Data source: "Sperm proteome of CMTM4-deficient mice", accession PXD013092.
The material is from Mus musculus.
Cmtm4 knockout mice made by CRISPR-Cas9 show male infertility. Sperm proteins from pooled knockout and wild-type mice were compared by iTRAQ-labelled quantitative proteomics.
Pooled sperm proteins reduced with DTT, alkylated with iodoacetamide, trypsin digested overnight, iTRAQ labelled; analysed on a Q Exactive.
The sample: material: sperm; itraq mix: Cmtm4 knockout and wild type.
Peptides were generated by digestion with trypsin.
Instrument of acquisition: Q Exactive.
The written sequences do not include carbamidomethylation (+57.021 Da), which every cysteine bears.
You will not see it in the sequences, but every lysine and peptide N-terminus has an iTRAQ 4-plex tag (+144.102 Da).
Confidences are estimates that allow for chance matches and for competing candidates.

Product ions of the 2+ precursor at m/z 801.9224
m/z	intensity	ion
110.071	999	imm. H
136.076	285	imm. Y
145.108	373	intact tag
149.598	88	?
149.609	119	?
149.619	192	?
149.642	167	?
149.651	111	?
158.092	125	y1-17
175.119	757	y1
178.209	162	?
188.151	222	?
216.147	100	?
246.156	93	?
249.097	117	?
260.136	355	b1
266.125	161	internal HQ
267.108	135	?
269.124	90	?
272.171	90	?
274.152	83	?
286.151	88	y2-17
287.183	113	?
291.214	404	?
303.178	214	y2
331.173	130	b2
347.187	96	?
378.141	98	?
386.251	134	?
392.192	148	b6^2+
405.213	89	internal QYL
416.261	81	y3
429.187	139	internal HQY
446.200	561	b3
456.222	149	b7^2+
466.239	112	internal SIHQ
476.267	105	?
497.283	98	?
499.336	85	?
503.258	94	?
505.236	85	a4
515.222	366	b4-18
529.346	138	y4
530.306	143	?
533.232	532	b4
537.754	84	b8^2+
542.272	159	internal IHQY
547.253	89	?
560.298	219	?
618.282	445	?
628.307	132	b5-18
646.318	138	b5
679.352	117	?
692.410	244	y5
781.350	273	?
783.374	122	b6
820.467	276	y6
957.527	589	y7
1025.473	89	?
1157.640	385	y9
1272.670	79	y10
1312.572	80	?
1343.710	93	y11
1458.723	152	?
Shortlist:
  DADSIHQYLLQR [0.99]
Modified residues: only the fixed ones
Matched intensity: 64%
Bonds covered: 11 of 11
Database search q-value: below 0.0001
Species: Mus musculus
Observed mass: 1601.830 Da
Order not shown by the fragments: none